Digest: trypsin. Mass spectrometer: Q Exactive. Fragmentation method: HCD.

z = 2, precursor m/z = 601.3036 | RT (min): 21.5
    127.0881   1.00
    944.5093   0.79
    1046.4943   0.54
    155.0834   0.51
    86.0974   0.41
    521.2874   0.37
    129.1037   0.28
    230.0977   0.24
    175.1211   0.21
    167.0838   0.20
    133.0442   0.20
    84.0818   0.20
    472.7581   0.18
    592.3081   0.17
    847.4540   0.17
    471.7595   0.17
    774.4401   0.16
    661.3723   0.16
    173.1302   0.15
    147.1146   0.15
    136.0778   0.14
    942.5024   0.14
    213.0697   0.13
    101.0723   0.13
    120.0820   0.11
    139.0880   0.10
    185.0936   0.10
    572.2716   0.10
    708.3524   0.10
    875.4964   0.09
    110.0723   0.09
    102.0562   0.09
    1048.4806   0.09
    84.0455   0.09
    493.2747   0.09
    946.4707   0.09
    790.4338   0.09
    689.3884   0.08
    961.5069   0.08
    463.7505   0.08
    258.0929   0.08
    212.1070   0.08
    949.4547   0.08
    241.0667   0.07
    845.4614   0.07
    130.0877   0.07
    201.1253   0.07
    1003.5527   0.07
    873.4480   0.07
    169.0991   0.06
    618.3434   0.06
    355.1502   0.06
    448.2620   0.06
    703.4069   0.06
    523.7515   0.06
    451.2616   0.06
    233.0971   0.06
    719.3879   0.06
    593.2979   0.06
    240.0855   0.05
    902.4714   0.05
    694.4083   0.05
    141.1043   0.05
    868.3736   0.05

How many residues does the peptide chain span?
Residue count: 11.

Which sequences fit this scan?
C[Carbamidomethyl]PPGTAAC[Carbamidomethyl]LVR (confident, 99%)

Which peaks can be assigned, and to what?
mz,ion
86.0974,immonium L/I
133.0442,a(1)
175.1211,y(1)
230.0977,a(2)
240.0855,b(2)-H2O
258.0929,b(2)
355.1502,b(3)
463.7505,y(9)-H2O²⁺
472.7581,y(9)²⁺
521.2874,y(10)²⁺
618.3434,y(5)
689.3884,y(6)
790.4338,y(7)
847.4540,y(8)
944.5093,y(9)

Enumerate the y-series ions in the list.
y1, y5, y6, y7, y8, y9 and y10.

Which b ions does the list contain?
b2 and b3.

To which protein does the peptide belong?
Cation-independent mannose-6-phosphate receptor (IGF2R, P11717), residues 228 to 238.

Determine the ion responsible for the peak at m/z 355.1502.
m/z 355.1502: b(3), the first 3 residues (CPP), charge 1+.